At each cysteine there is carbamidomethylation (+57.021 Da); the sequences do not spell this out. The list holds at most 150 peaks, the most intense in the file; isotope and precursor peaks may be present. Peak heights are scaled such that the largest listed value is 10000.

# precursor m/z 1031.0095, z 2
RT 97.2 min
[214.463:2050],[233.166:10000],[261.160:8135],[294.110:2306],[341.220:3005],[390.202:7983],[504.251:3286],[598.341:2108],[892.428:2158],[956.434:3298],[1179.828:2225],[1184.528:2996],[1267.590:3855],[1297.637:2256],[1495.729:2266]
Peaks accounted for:
- 233.166: a2
- 261.160: b2
- 390.202: b3
- 956.434: y9
- 504.251: y5
- 341.220: int. IGK(ac)
- 1184.528: y11
- 294.110: y3
- 892.428: y16-NH3++
Best match: FLEIGK(ac)FDLSNNHPLGM(ox)A (0.90)
Calculated mass: 2060.0037 Da | Mass error: +0.4 ppm | Bonds covered: 6 of 17 | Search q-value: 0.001 | Organism: Mus musculus | Measured neutral mass: 2060.004 Da | Cleavage: one end was not made by the enzyme

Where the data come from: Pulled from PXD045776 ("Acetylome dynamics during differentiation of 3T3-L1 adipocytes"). The specimen is from Mus musculus. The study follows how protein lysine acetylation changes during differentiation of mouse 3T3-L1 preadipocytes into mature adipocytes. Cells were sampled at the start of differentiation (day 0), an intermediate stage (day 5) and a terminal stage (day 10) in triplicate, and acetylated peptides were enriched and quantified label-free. Recorded for this sample: strain: 3T3-L1; material: differentiating adipocyte cells; extract: acetyl-lysine peptide immunoaffinity enrichment. Protease for the digest: trypsin. Which instrument? Q Exactive HF.